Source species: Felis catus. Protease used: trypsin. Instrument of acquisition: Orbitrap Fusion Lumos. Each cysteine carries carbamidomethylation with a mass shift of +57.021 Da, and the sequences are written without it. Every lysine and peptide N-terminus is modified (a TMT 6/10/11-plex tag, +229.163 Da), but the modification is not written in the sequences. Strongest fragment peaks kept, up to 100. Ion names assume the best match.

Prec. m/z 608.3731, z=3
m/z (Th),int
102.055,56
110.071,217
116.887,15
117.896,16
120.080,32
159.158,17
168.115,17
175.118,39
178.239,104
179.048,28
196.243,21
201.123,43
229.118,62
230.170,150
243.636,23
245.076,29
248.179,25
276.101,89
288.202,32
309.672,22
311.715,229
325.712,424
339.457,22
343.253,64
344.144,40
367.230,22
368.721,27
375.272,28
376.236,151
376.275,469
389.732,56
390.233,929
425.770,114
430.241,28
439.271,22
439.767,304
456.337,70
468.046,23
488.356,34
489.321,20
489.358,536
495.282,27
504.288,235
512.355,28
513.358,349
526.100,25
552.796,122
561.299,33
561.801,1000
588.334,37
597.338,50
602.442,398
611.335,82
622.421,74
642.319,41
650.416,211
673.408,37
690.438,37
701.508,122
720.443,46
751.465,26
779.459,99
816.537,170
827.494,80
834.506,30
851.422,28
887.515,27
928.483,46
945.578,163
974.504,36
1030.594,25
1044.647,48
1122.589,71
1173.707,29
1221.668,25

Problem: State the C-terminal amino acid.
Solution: Lysine, symbol K.

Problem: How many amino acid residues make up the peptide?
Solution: Residues: 12.

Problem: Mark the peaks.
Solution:
  376.275 y1 +K
  489.358 y2 +I
  602.442 y3 +I
  701.508 y4 +V
  816.537 y5 +D
  945.578 y6 +E
  1044.647 y7 +V
  343.253 b1 +L
  456.337 b2 +L
  513.358 b3 +G
  650.416 b4 +H
  325.712 b4²⁺
  779.459 b5 +E
  390.233 b5²⁺
  439.767 b6²⁺ +V
  504.288 b7²⁺ +E
  1122.589 b8 +D
  561.801 b8²⁺
  1221.668 b9 +V
  611.335 b9²⁺
  495.282 b7-H2O²⁺
  552.796 b8-H2O²⁺
  622.421 a4
  751.465 a5
  201.123 internal-EV-CO
  229.118 internal-EV
  245.076 internal-ED
  344.144 internal-VED
  102.055 imm. E
  110.071 imm. H
  230.170 whole tag

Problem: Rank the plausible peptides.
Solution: LLGHEVEDVIIK
Probability correct: 99%

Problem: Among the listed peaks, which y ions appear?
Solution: y1, y2, y3, y4, y5, y6 and y7.

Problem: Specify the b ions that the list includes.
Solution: b1, b2, b3, b4, b5, b6, b7, b8 and b9.

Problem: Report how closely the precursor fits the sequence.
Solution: Error in ppm: +0.3 (calculated m/z 608.3729).